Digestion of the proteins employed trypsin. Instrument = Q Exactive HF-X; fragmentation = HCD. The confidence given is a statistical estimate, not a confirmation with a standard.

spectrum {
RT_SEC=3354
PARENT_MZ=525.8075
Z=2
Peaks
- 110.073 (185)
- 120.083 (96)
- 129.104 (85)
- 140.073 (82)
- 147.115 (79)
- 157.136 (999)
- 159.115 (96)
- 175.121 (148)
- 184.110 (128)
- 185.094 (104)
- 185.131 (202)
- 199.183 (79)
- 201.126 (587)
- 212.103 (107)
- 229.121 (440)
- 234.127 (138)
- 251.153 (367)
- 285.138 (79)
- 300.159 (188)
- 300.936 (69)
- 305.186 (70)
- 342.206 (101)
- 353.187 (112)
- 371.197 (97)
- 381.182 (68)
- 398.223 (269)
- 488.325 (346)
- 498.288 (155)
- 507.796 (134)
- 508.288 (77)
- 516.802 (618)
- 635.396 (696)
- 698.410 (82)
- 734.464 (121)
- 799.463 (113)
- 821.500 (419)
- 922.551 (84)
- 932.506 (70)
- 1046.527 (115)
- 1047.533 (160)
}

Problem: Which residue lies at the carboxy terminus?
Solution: Arginine, written R.

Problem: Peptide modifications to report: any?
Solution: No, nothing to report.

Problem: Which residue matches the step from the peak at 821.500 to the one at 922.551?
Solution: Measured gap 101.051 versus residue mass 101.048: a match to threonine (T).

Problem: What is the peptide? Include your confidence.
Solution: QTSVFSLLR - 0.99

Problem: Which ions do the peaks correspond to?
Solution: 175.121 y1; 488.325 y4; 635.396 y5; 734.464 y6; 821.500 y7; 922.551 y8; 212.103 b2-H2O; 516.802 precursor-H2O^2+; 120.083 imm F

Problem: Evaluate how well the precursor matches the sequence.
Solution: Computed m/z 525.8007, giving +12.8 ppm error.

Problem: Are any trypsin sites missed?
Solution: No missed cleavages.